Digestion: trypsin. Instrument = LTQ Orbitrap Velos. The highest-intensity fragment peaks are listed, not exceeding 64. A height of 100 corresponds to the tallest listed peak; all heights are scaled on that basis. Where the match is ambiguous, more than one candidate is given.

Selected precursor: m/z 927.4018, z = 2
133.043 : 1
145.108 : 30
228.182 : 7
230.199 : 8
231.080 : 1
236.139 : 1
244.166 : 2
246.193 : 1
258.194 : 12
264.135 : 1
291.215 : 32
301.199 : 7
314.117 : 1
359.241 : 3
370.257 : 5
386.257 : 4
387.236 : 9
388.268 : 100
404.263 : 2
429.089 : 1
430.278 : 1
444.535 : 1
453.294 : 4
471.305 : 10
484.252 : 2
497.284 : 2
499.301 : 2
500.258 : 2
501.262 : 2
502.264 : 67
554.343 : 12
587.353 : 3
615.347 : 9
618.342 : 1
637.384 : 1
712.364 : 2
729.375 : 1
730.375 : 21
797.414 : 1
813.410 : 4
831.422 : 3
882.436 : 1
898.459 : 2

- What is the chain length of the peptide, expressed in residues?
  It has 12 residues.

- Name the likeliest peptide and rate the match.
  [iTRAQ4plex]-LEDLDTC[Carbamidomethyl]M[Oxidation]M[Oxidation]T[Phospho]PK[iTRAQ4plex] (prob. 99%)

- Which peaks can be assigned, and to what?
  y1 (291.215); y2 (388.268); b1 (258.194); b2 (387.236); b3 (502.264); b4 (615.347); b5 (730.375); b6 (831.422); y2-H2O (370.257); y3-H3PO4 (471.305); y4-H3PO4 (618.342); b3-H2O (484.252); b5-H2O (712.364); b6-H2O (813.410); a1 (230.199); a2 (359.241); a4 (587.353); immonium C(cam) (133.043); intact tag (145.108)

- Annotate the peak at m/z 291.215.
  The peak at m/z 291.215 is y1: the last residue (K), charge 1+.

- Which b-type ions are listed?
  b1, b2, b3, b4, b5 and b6.

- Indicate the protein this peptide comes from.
  F-actin-uncapping protein LRRC16A (CARMIL1, Q5VZK9), residues 907 to 918.

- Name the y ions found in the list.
  y1 and y2.